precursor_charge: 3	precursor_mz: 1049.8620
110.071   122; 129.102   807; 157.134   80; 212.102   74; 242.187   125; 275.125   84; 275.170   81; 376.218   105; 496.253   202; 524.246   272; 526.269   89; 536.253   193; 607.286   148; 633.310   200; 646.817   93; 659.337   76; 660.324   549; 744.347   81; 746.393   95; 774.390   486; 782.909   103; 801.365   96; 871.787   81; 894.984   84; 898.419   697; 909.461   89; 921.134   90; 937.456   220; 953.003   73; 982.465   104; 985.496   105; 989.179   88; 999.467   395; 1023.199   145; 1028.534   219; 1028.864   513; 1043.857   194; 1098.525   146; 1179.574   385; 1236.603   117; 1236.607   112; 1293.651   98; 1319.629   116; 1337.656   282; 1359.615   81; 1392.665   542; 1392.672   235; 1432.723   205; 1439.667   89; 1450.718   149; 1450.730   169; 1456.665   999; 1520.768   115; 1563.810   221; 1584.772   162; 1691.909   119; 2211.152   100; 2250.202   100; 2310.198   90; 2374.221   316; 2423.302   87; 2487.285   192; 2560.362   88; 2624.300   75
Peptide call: ALSDHHIYLEGTLLKPNM(ox)VTPGHAC(cam)TQK (prob. 0.99)
Formula: C137H219N39O42S2; Error: +0.0 ppm; Share of listed intensity explained: 83%; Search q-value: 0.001; Order not shown by the fragments: A1-H5, L9-E10, N17-M18, Q27-K28
Peak identities: imm H 110.07, y1-H2O 129.10, a2 157.13, internal PN 212.10, internal LK 242.19, internal HH 275.13, y2 275.17, y3 376.22, a5 496.25, b5 524.25, y4 536.25, y5 607.29, b12-H2O^2 660.32, y6 744.35, a7 746.39, b7 774.39, y7 801.37, b16^2 894.98, y8 898.42, a8 909.46, b8 937.46, y9 999.47, parent-CH4SO^3 1028.53, parent-CH4SO^3 M+1 1028.86, parent-H2O^3 1043.86, y10 1098.53, b10 1179.57, b11 1236.60, b12-H2O 1319.63, b12 1337.66, y12 1359.62, y13-CH4SO 1392.67, b13-H2O 1432.72, b13 1450.73, y13 1456.67, y14-CH4SO 1520.77, b14 1563.81, y14 1584.77, b15 1691.91, y20 2211.15, y21-CH4SO 2310.20, y21 2374.22, y22 2487.29, y23 2624.30

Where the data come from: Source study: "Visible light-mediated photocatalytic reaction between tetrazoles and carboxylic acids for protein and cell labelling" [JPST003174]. Sample details: material: aldolase protein. Proteolysis was carried out with trypsin. Dissociation method: HCD.